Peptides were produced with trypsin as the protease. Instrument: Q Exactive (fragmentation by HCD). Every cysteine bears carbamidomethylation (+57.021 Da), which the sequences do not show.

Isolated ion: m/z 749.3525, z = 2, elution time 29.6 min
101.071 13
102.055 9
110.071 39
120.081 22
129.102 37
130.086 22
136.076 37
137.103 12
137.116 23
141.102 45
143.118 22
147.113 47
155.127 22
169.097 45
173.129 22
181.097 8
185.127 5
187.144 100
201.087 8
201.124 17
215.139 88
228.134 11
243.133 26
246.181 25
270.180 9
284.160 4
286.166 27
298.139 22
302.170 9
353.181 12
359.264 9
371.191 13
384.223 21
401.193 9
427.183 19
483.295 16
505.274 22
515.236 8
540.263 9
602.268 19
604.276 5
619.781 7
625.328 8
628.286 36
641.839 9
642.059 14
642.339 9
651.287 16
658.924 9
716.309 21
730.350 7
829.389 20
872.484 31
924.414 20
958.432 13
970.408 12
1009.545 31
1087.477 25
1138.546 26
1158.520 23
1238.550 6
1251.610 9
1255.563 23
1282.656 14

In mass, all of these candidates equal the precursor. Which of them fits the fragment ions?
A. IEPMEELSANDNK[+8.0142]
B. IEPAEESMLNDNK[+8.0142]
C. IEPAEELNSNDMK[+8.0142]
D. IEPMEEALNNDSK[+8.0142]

Answer: C (IEPAEELNSNDMK[+8.0142]).

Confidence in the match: 99%
Labelled peaks:
102.055,immonium E
137.116,y(1)-H2O
155.127,y(1)
215.139,a(2)
243.133,b(2)
286.166,y(2)
298.139,int. EPA
401.193,y(3)
427.183,int. EPAE
515.236,y(4)
540.263,b(5)
602.268,y(5)
619.781,y(11)-NH3^2
628.286,y(11)^2
651.287,b(6)-H2O
716.309,y(6)
829.389,y(7)
958.432,y(8)
1087.477,y(9)
1158.520,y(10)
1238.550,y(11)-NH3
1255.563,y(11)